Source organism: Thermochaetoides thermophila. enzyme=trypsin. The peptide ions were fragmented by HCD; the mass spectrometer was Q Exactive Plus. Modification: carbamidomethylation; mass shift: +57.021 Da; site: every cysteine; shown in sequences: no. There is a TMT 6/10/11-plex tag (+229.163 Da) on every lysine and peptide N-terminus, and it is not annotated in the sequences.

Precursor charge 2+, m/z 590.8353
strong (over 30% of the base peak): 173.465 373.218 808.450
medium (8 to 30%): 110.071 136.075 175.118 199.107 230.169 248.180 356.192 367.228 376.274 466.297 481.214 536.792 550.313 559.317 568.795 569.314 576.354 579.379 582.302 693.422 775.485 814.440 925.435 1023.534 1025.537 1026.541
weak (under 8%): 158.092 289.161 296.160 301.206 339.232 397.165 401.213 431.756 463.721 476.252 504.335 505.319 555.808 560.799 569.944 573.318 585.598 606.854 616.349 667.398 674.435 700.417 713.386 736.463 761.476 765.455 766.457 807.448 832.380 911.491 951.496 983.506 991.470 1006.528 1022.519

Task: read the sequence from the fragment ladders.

With a charge of 2+, the precursor at m/z 590.8353 amounts to 1179.656 Da as a neutral molecule.

y ions read from the C-terminal end; the starting point is water plus a proton (19.018):
y1 175.118: +156.100 = R
y3 373.218: +198.100 = possibly P + T (order not shown)
y? 814.440: +441.222 = a gap, not read here
From the final y ion to the whole peptide (MH+): 366.22 = H with the terminal +229.16

b ladder, starting at 1.007 for a proton, read from the N-terminus:
b1 367.228: +366.221 = H with the terminal +229.16
b2 466.297: +99.069 = V
b3 579.379: +113.082 = L/I
b4 693.422: +114.043 = N
b5 808.450: +115.028 = D
From the last b ion up to MH+ less water: 354.20 = a gap, not read here

Partial sequence: HVLND<198.100>R. Any L could be I.

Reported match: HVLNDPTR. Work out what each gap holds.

PT weighs 198.100, for the gap of 198.100.
Whole peptide: calculated 1179.656 Da, measured 1179.656.

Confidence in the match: 0.98
Fragment annotation: imm. H at 110.07 | y1-NH3 at 158.09 | y1 at 175.12 | tag ion at 230.17 | a1 at 339.23 | y3-NH3 at 356.19 | b1 at 367.23 | y3 at 373.22 | b2 at 466.30 | b3 at 579.38 | b4 at 693.42 | b5 at 808.45 | y7 at 814.44